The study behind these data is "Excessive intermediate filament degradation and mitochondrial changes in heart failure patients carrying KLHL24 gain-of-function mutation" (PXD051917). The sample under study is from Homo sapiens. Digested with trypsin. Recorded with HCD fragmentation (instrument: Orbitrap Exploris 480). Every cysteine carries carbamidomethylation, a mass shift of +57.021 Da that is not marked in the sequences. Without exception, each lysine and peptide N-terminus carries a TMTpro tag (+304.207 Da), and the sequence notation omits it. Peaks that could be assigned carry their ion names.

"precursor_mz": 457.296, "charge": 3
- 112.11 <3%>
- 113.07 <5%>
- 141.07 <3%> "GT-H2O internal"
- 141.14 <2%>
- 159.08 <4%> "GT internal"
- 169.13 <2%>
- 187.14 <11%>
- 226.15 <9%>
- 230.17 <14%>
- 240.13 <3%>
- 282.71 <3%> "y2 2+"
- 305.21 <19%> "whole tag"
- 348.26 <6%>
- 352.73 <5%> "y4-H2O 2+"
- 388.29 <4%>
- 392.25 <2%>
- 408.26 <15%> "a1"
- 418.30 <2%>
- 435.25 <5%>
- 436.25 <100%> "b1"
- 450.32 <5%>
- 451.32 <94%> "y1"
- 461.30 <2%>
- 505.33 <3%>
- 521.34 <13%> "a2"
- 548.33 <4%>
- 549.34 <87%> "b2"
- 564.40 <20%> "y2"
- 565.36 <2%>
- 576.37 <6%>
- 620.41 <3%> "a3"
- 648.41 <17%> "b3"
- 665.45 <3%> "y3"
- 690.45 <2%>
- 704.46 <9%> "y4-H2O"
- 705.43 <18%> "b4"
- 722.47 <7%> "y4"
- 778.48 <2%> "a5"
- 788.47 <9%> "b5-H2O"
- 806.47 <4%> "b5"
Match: MIVGTLK (confidence 99%)
Modified residues: only the fixed ones | Formula: C50[13C]14H114N10[15N]4O15S | Intensity explained: 83% | Cleavages seen: 6 of 6 | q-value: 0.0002 | Species: Homo sapiens | Observed mass: 1368.866 Da